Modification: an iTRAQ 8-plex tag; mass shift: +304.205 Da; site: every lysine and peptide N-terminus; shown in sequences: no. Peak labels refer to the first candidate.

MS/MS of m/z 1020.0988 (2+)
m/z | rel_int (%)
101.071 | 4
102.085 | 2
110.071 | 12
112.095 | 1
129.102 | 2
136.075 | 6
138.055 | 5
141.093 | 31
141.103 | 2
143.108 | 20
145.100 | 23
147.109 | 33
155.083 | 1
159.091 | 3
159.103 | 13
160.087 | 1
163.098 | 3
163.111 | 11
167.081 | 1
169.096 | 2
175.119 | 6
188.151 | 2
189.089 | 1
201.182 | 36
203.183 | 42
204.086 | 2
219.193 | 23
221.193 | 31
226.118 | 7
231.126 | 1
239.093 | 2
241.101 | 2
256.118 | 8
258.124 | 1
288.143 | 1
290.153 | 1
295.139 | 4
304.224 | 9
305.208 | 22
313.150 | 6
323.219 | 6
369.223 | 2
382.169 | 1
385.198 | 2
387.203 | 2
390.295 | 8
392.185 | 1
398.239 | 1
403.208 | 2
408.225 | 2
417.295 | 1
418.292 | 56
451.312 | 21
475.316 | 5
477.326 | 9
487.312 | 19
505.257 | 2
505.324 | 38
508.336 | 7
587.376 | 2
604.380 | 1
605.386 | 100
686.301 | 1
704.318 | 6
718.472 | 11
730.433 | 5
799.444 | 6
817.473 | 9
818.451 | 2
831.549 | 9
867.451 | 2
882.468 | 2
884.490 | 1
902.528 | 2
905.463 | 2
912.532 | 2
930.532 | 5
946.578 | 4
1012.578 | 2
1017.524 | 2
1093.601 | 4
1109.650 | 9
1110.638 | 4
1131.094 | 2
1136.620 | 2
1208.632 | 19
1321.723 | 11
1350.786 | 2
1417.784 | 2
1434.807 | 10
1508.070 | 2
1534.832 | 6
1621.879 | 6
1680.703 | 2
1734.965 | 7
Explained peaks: y1 +K = 451.31, y2 +G = 508.34, y3 +P = 605.39, y4 +L = 718.47, y5 +L = 831.55, y6 +N(+0.98) = 946.58, y7 +Y = 1109.65, y12 = 1621.88, b1 +L = 418.29, b2 +S = 505.32, b4 +PQ = 730.43, b5 +S = 817.47, b6 +I = 930.53, b7 +Y = 1093.60, b8 +N(+0.98) = 1208.63, b9 +L = 1321.72, b10 +L = 1434.81, y3-H2O = 587.38, b2-H2O = 487.31, b5-H2O = 799.44, b6-H2O = 912.53, b10-NH3 = 1417.78, a1 = 390.30, a2 = 477.33, internal PQ = 226.12, internal SPQ-H2O = 295.14, internal SPQ = 313.15, internal IYN(+0.98)L = 505.26, internal PQSIYN(+0.98) = 704.32, Q immonium = 101.07, Y immonium = 136.08, tag ion = 305.21
Peptide call: LSPQSIYN(+0.98)LLPGK
ID confidence: very strong
Elemental formula: C80[13C]14H155N21[15N]2O26
Precursor mass error: -4.6 ppm
Matched intensity: 52%
Bonds covered: 11 of 12
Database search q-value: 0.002

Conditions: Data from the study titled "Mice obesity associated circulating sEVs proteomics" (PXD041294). Enzyme: trypsin. The mass spectrometer used for acquisition was Q Exactive.